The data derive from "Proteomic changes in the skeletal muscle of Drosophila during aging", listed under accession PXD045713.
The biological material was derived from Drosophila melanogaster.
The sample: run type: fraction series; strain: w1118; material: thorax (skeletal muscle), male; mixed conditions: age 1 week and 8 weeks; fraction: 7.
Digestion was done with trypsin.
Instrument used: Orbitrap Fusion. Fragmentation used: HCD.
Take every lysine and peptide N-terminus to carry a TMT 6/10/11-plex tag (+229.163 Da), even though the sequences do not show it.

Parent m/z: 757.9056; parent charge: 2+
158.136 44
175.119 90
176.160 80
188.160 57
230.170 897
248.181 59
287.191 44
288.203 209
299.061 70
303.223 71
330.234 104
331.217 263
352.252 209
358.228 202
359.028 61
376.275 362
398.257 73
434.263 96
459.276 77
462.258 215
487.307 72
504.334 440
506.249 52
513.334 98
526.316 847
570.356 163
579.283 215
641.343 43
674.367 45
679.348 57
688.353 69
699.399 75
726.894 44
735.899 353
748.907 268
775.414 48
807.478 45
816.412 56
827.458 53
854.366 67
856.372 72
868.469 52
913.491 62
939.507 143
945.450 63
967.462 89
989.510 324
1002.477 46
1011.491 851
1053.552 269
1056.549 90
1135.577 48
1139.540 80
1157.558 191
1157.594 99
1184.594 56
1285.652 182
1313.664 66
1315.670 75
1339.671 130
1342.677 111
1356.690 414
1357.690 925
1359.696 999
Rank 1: TMPEQEGHK
Estimated probability: 99%
Other possibilities: none
Modified residues: only the fixed ones; Elemental formula: C59[13C]8H109N15[15N]2O20S; Calculated mass: 1513.7965 Da; Precursor mass error: +0.1 ppm; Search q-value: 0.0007; Precursor neutral mass: 1513.797 Da; Residues whose order the peaks leave open: P3-E4
Interpreted peaks:
376.275,y1 +K
513.334,y2 +H
570.356,y3 +G
699.399,y4 +E
827.458,y5 +Q
1053.552,y7 +PE
1184.594,y8 +M
331.217,b1 +T
462.258,b2 +M
688.353,b4 +PE
816.412,b5 +Q
945.450,b6 +E
1002.477,b7 +G
1139.540,b8 +H
303.223,a1
434.263,a2
748.907,p-H2O(2+)
230.170,whole tag